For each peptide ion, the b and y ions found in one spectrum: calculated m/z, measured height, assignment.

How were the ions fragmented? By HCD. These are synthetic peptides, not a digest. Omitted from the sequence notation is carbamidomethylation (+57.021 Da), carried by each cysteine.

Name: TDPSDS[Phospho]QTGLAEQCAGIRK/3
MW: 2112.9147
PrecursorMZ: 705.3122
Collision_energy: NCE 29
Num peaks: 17
147.113 9 y1
217.082 57 b2
352.697 9 y6++
473.319 17 y4
481.248 13 y8++
516.766 17 y9++
544.357 17 y5
601.819 22 y11++
652.343 9 y12++
704.387 26 y6
716.372 17 y13++
799.871 22 y14++
832.446 22 y7
857.385 17 y15++
949.427 100 y17++
961.488 17 y8
1032.526 17 y9

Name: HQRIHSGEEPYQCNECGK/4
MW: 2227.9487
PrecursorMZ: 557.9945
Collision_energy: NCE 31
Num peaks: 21
147.113 2 y1
204.134 4 y2
266.125 2 b2
336.688 2 b5++
358.841 4 b9+++
364.165 9 y3
380.204 2 b6++
384.144 3 y6++
391.192 11 b10+++
473.236 20 b8++
493.208 4 y4
537.757 100 b9++
586.284 35 b10++
607.250 11 y5
667.815 18 b11++
672.369 4 b5
731.845 6 b12++
767.281 27 y6
895.340 11 y7
1058.403 2 y8
1074.508 2 b9

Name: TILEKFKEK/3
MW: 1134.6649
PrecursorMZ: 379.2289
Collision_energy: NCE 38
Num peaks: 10
147.113 35 y1
215.139 100 b2
340.211 7 y5++
404.250 64 y3
404.732 3 y6++
461.274 7 y7++
551.319 91 y4
679.414 50 y5
808.456 34 y6
921.540 5 y7

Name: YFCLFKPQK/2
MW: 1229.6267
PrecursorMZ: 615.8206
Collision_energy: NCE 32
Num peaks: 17
147.113 16 y1
275.171 5 y2
311.139 37 b2
372.224 100 y3
460.755 53 y7++
471.170 43 b3
500.319 30 y4
534.289 40 y8++
584.254 6 b4
647.388 51 y5
731.322 3 b5
760.472 51 y6
859.417 1 b6
920.502 99 y7
956.470 2 b7
1067.571 13 y8
1084.528 3 b8